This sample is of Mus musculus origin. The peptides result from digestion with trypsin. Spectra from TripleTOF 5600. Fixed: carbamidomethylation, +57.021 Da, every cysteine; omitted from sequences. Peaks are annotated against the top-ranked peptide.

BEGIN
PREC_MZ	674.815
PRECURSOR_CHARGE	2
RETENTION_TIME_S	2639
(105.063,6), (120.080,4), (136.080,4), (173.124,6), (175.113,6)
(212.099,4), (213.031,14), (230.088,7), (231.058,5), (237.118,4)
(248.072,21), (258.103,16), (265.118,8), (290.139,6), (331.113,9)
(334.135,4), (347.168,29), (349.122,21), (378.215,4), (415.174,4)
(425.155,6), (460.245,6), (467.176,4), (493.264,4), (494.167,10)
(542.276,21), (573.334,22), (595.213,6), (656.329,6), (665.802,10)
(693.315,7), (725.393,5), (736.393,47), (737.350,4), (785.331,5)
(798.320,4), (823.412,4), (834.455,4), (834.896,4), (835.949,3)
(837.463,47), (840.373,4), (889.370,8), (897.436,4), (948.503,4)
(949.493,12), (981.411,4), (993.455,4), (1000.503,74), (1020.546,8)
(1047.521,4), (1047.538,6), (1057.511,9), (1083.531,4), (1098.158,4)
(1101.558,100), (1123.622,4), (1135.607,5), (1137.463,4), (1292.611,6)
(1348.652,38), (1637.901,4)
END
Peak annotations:
mz,ion
248.072,b_2
265.118,internal TY
331.113,b_3-H2O
347.168,y_3
349.122,b_3
460.245,y_4
494.167,b_4-H2O
542.276,y_9-H2O++
573.334,y_5
595.213,b_5-H2O
665.802,precursor-H2O++
736.393,y_6
837.463,y_7
889.370,b_7
1000.503,y_8
1083.531,y_9-H2O
1101.558,y_9
Best match: SCTYTYLLGDR, probability 99%
Mods: only the fixed ones
Elemental formula: C58H89N15O20S
Theoretical neutral mass: 1347.6129 Da
Matched intensity: 61%
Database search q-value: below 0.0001
Source protein: Persulfide dioxygenase ETHE1, mitochondrial (Ethe1, Q9DCM0)
Taxon: Mus musculus
Residues the ladder does not order: S1-C2, G9-R11